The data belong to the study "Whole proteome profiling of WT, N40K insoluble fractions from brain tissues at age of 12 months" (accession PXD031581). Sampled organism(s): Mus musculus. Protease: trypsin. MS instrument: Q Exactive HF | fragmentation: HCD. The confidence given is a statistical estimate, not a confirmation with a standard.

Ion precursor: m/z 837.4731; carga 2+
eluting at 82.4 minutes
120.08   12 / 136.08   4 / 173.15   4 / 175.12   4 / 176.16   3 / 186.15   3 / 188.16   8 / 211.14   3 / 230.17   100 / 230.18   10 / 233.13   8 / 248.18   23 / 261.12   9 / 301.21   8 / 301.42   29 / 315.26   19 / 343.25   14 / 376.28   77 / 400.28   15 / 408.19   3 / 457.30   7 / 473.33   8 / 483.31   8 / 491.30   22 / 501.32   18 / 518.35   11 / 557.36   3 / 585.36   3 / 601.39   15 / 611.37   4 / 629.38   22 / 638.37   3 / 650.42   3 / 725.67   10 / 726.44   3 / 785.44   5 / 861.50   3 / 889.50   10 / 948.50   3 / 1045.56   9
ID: [TMT6plex]-LGTQPYFFN[Deamidated]K[TMT6plex] 99%
PTMs: a TMT 6/10/11-plex tag on the N-terminus, deamidation on N9 and a TMT 6/10/11-plex tag on K10
Theoretical neutral mass: 1672.9230 Da
Precursor mass error: +5.1 ppm
Explained intensity: 75%
Cleavages seen: 9 of 9
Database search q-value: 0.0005
Species: Mus musculus
Precursor neutral mass: 1672.932 Da
Order taken from the database: none
What each peak is:
* 120.08 = imm F
* 136.08 = imm Y
* 230.17 = tag ion
* 233.13 = internal PY-CO
* 261.12 = internal PY
* 315.26 = a1
* 343.25 = b1
* 376.28 = y1
* 400.28 = b2
* 408.19 = internal PYF
* 473.33 = a3
* 483.31 = b3-H2O
* 491.30 = y2
* 501.32 = b3
* 601.39 = a4
* 611.37 = b4-H2O
* 629.38 = b4
* 638.37 = y3
* 726.44 = b5
* 785.44 = y4
* 861.50 = a6
* 889.50 = b6
* 948.50 = y5
* 1045.56 = y6